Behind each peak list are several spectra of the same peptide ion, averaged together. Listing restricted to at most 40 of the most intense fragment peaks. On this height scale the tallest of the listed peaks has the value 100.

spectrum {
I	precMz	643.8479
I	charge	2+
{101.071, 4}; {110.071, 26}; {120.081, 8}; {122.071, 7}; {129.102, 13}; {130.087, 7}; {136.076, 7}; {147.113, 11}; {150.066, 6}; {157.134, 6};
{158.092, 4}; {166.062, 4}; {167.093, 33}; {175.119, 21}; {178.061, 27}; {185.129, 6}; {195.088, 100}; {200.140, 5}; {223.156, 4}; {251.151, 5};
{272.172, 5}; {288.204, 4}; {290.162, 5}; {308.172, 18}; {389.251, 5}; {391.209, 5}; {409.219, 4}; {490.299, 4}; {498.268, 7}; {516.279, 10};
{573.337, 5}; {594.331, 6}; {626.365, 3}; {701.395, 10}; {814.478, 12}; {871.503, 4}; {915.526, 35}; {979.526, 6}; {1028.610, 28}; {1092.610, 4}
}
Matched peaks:
* 175.119 = y1 +R
* 288.204 = y2 +L
* 389.251 = y3 +T
* 490.299 = y4 +T
* 979.526 = y8
* 1092.610 = y9 +L
* 195.088 = b2 +GH
* 308.172 = b3 +L
* 409.219 = b4 +T
* 158.092 = y1-NH3
* 573.337 = y5-CH4SO
* 701.395 = y6-CH4SO
* 814.478 = y7-CH4SO
* 915.526 = y8-CH4SO
* 1028.610 = y9-CH4SO
* 290.162 = b3-H2O
* 391.209 = b4-H2O
* 167.093 = a2
* 223.156 = internal HL-CO
* 251.151 = internal HL
* 101.071 = immonium Q
* 110.071 = immonium H
Top hit: GHLTLQM(ox)TTLR, near certain, 99%
Molecular formula: C54H95N17O17S
Source protein: Phenylalanine--tRNA ligase alpha subunit (pheS, P08312)
Residues: 36-46
Organism: Escherichia coli

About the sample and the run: The biological source of the sample is Escherichia coli. Precursors were fragmented using HCD.